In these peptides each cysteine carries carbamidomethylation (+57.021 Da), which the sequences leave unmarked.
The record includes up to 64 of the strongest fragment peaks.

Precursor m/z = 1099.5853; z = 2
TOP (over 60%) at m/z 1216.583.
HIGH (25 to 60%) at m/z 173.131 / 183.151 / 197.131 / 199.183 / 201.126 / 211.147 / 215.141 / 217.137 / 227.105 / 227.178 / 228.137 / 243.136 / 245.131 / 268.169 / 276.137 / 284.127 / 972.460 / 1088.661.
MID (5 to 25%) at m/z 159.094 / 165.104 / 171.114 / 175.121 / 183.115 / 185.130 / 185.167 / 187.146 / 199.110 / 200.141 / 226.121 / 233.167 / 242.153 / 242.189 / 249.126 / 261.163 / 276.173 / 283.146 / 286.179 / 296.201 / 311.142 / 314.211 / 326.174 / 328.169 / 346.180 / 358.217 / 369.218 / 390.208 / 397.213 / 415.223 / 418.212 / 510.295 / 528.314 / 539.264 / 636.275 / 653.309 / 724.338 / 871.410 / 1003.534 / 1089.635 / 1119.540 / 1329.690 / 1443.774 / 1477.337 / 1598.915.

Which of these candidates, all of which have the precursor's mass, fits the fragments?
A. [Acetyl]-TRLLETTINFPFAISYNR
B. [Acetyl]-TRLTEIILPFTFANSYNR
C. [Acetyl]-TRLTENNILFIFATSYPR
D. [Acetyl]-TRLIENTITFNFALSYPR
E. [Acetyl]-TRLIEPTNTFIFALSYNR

Final answer: B, [Acetyl]-TRLTEIILPFTFANSYNR. Matched b and y ions stand at 2 for A, 9 for B, 2 for C, 1 for D and 2 for E.

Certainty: almost certain
What each peak is: 175.121 (y1), 283.146 (b2-17), 328.169 (internal-PFT-18), 346.180 (internal-PFT), 358.217 (internal-LPF), 539.264 (y4), 636.275 (y5-17), 653.309 (y5), 724.338 (y6), 871.410 (y7), 972.460 (y8), 1003.534 (b17-18(2+)), 1119.540 (y9), 1216.583 (y10), 1329.690 (y11)